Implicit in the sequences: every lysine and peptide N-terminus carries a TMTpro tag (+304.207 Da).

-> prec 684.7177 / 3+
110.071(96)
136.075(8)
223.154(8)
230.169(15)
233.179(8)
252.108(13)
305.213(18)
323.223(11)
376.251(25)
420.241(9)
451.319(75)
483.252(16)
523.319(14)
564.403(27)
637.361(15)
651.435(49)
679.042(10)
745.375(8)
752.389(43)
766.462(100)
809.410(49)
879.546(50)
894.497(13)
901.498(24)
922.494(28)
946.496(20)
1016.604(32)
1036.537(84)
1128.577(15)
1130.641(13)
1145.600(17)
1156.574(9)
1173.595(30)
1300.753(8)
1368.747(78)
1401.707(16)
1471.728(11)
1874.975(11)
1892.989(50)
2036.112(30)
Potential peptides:
1) AFNDGLNHLDSLK (secure)
Molecular formula: C79[13C]14H148N20[15N]4O27 | Mass error: +0.8 ppm | Bonds covered: 12 of 12 | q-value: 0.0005 | Measured neutral mass: 2051.131 Da
Labelled peaks: 451.32: y1 +K, 564.40: y2 +L, 651.44: y3 +S, 766.46: y4 +D, 879.55: y5 +L, 1016.60: y6 +H, 1130.64: y7 +N, 1300.75: y9 +GL, 376.25: b1 +A, 523.32: b2 +F, 637.36: b3 +N, 752.39: b4 +D, 809.41: b5 +G, 922.49: b6 +L, 1036.54: b7 +N, 1173.60: b8 +H, 1401.71: b10 +LD, 1156.57: b8-NH3, 894.50: a6, 1145.60: a8, 679.04: prec-NH3(3+), 252.11: int(NH), 110.07: immonium H, 305.21: cleaved tag

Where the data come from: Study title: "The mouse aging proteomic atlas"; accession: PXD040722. The origin of the sample is Mus musculus. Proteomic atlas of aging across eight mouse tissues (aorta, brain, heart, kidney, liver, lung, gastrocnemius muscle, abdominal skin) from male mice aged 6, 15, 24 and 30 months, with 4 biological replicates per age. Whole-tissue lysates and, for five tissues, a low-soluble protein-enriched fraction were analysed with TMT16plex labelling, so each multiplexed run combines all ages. Tissue pulverised in liquid nitrogen; whole-tissue lysate in Laemmli buffer or low-soluble fraction after SDS/water washes; S-Trap trypsin digestion, TMT16plex labelling, high-pH RP fractionation; nano-LC C18 on Orbitrap Fusion Lumos, positive DDA. Sample details: strain: C57BL/6J; genotype: wild type; mixed in run: ages 6, 15, 24 and 30 months. Proteolysis was carried out with trypsin. The experiment used Orbitrap Fusion Lumos as its mass spectrometer.